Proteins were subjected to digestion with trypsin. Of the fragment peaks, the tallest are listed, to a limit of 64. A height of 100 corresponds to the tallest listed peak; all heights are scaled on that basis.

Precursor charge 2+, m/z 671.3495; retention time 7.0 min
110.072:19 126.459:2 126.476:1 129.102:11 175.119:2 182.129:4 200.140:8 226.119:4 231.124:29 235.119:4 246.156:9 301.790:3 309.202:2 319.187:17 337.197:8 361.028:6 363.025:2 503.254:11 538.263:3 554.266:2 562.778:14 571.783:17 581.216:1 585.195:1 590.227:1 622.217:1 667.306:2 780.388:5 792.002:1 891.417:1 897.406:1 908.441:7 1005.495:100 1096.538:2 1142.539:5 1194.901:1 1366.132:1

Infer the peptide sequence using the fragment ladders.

Precursor m/z 671.3495 at 2+ works out to 1340.684 Da neutral mass.

y ladder, read from the C-terminal end, beginning with water plus a proton (19.018):
y1 175.119: +156.101 = R
y2 246.156: +71.037 = A
y4 538.263: +292.107 = possibly E + Y (order not shown)
y5 667.306: +129.043 = E
y6 780.388: +113.082 = L/I
y7 908.441: +128.053 = Q
y8 1005.495: +97.054 = P
MH+ - last y ion: 336.20 = a gap, left open

The b ladder begins at 1.007 (a proton) and is read from the N-terminus:
b2 200.140: +199.133 = possibly A + K (order not shown)
b3 337.197: +137.057 = H
b ion 1096.538: +759.341 = a gap, left open
What remains between the final b ion and the whole peptide (MH+, less water)? 227.14 = possibly A + R, or L/I + N, or Q + V (order not shown)

These singly charged ions give only part of the sequence: (199.133 Da)HPQLE(292.107 Da)AR. Leu and Ile weigh the same, so both are written L.

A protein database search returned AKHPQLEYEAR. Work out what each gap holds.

AK weighs 199.132, for the gap of 199.133.
YE weighs 292.106, for the gap of 292.107.
The whole peptide comes to 1340.684 Da, against 1340.684 measured.

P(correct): 99%
Fragment ions:
mz,ion
110.072,immonium H
175.119,y1
182.129,b2-H2O
200.140,b2
226.119,int(PQ)
235.119,int(HP)
246.156,y2
309.202,a3
319.187,b3-H2O
337.197,b3
503.254,y8^2
538.263,y4
562.778,y9-H2O^2
571.783,y9^2
667.306,y5
780.388,y6
891.417,y7-NH3
908.441,y7
1005.495,y8
1096.538,b9